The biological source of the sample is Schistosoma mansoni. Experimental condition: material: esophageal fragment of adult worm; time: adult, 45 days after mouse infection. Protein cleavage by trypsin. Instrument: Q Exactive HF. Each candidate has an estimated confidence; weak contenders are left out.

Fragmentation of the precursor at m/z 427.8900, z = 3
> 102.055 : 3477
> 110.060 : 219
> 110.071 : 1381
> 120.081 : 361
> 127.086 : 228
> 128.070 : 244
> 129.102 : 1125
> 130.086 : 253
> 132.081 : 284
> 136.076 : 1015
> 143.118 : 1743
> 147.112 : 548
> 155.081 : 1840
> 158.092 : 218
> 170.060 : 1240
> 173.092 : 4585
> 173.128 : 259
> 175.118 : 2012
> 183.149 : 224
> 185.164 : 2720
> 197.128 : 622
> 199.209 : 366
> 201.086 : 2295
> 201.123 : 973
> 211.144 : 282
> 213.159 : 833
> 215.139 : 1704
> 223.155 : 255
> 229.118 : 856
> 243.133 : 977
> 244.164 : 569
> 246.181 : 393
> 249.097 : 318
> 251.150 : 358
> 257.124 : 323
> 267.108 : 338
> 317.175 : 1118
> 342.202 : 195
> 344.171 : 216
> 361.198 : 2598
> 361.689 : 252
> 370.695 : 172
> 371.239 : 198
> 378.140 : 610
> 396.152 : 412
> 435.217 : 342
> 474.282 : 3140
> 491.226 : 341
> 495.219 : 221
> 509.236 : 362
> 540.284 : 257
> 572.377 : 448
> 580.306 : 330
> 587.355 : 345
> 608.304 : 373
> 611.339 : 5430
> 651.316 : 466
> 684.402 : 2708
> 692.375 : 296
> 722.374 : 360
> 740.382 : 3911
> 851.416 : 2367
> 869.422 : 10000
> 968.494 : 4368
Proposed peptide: AEIVEEHLWR
Confidence: very strong
Mods: none; Elemental formula: C58H88N16O17; Monoisotopic mass: 1280.6513 Da; Precursor mass error: -2.5 ppm; Measured neutral mass: 1280.648 Da
Explained peaks:
  869.42 y6
  611.34 y4
  173.09 a2
  968.49 y7
  740.38 y5
  102.06 immonium E
  474.28 y3
  185.16 int(IV-CO)
  361.20 y2
  851.42 y6-H2O
  201.09 b2
  175.12 y1
  215.14 int(EI-CO)
  110.07 immonium H
  243.13 int(EI)
  201.12 int(VE-CO)
  229.12 int(VE)
  213.16 int(IV)
  378.14 int(EEH-H2O)
  396.15 int(EEH)
  509.24 int(EEHL)
  722.37 y5-H2O
  251.15 int(HL)
  435.22 y6²⁺
  267.11 int(EH)
  249.10 int(EH-H2O)
  223.16 int(HL-CO)
  361.69 y5-H2O²⁺
  495.22 int(VEEH)
  158.09 y1-NH3
  344.17 y2-NH3
  342.20 int(EIV)
  370.70 y5²⁺